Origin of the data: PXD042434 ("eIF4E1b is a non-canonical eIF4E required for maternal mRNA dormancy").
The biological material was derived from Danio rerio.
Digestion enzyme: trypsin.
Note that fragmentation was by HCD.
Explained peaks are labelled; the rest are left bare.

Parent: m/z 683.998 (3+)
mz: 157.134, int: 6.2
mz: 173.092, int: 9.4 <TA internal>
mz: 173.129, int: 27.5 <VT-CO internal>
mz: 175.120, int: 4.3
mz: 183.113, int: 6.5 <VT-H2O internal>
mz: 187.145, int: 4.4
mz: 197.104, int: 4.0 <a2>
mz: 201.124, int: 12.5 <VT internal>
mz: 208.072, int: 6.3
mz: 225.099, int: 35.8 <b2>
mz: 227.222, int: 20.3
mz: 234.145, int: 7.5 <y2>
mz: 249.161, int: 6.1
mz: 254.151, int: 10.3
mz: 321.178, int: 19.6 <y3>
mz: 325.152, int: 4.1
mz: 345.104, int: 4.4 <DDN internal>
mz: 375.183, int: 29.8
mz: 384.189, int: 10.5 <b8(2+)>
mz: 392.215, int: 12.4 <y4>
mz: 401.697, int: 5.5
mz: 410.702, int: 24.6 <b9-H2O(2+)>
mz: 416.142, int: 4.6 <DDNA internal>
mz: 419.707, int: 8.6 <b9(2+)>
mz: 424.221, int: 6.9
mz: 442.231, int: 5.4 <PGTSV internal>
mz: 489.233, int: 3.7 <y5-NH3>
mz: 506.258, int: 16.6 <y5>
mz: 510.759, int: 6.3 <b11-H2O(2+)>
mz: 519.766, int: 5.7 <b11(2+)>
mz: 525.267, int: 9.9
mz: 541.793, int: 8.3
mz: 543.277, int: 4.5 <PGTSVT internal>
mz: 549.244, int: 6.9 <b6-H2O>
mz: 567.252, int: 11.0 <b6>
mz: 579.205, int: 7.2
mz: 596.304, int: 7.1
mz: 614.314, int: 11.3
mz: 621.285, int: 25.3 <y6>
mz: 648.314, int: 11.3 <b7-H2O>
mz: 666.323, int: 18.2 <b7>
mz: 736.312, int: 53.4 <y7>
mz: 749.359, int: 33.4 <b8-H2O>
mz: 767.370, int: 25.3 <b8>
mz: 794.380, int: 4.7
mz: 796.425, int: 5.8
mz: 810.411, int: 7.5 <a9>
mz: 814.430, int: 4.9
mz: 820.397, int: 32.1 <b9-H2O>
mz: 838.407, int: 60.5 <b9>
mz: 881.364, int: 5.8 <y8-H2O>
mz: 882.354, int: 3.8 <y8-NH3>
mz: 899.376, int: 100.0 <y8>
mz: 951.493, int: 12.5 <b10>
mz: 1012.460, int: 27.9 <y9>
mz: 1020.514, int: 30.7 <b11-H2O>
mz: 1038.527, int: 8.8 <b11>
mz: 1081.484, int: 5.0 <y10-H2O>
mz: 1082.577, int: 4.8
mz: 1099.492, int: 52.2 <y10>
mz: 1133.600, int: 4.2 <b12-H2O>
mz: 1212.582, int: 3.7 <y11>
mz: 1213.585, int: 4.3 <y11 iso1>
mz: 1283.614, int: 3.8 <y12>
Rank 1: SHPGTSVTAISLYDDNASSK
Conf.: high
Chemical formula: C86H136N24O34; Explained intensity: 82%; Bonds covered: 14 of 19; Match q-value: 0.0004; Source protein: palmitoyl-CoA hydrolase (ppt2a.1, F1RD68); Residues: 51-70